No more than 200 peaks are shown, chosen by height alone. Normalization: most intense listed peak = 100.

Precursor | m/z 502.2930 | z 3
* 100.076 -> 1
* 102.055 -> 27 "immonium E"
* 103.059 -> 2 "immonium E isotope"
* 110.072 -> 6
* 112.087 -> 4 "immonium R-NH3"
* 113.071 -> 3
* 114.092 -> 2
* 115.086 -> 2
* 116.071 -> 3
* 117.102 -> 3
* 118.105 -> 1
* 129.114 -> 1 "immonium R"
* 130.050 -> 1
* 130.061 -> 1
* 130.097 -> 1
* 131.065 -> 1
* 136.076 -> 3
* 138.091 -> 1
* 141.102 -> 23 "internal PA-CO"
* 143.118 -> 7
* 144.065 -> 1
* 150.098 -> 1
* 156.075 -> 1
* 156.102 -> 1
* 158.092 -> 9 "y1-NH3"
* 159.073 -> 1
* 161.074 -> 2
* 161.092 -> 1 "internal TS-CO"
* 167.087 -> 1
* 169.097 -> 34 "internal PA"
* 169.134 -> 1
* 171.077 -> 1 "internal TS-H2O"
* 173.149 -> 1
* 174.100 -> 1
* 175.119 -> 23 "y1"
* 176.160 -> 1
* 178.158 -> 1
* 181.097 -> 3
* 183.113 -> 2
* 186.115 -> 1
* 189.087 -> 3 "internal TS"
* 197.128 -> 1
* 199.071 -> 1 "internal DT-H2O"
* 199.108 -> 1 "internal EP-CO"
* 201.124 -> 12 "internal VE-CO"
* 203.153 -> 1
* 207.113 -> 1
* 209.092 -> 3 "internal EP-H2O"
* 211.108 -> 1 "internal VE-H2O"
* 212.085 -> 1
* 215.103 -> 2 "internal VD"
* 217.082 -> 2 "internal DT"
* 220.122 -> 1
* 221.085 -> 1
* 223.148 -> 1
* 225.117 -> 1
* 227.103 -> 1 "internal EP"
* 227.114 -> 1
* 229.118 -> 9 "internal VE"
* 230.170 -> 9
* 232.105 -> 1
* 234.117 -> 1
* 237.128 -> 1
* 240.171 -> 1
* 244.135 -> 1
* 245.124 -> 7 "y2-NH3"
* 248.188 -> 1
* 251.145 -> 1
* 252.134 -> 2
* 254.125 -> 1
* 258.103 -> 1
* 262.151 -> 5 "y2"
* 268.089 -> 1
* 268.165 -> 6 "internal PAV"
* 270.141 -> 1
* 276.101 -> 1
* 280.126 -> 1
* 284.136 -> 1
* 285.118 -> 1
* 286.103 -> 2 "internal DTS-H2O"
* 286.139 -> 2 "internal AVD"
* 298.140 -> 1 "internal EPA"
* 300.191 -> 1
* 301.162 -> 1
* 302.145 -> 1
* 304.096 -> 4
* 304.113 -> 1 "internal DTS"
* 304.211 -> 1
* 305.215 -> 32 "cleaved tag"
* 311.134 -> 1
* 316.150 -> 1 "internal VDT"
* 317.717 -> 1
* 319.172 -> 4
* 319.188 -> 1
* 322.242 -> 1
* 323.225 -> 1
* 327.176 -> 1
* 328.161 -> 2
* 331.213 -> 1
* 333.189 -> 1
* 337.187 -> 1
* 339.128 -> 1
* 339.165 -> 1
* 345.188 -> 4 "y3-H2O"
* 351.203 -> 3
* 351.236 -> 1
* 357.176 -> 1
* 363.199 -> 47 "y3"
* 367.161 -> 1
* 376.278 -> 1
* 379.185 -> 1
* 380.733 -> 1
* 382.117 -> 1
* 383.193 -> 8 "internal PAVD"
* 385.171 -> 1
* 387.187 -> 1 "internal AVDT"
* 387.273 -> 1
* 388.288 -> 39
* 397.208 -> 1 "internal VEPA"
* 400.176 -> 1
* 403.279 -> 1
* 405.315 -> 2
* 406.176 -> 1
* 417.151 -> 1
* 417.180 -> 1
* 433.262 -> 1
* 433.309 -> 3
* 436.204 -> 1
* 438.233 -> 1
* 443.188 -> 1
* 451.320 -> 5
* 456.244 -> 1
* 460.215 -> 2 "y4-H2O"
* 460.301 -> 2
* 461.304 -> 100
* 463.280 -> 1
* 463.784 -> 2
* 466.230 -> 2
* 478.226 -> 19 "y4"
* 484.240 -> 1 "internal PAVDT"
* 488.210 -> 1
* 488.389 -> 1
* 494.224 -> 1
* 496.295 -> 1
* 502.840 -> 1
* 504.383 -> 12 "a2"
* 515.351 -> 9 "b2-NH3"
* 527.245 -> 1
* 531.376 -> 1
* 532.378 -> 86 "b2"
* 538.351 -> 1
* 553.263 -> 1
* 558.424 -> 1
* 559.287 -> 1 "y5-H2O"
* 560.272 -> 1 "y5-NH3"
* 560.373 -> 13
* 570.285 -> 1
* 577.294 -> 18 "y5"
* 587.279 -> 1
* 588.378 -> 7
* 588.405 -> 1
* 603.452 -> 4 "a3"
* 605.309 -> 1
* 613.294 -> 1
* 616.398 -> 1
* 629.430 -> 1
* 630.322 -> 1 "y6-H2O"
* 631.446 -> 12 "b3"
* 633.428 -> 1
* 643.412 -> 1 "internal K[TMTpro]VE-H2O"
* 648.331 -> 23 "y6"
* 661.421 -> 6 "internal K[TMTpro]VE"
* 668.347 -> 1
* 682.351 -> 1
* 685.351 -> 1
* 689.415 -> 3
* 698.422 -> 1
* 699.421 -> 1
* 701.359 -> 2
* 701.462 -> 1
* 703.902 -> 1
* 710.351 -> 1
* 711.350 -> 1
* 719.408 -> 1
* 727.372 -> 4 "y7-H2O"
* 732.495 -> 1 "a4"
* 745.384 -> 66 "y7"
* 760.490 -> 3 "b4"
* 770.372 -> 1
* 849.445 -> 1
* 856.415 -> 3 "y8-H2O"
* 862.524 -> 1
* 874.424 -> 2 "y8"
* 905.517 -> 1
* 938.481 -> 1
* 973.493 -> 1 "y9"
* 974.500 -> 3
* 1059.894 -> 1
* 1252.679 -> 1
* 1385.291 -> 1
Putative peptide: VK[TMTpro]VEPAVDTSR
Match confidence: 99%
Modified residues: a TMTpro tag on K2
Mass error: -0.6 ppm
Bonds covered: 9 of 10
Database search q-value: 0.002
Taxon: Homo sapiens
Neutral mass: 1503.857 Da
Order not shown by the fragments: V1-K2

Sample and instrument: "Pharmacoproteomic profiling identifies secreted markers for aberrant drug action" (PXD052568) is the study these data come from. organism=Homo sapiens. Sample conditions: strain: HepaRG. The digestion used trypsin.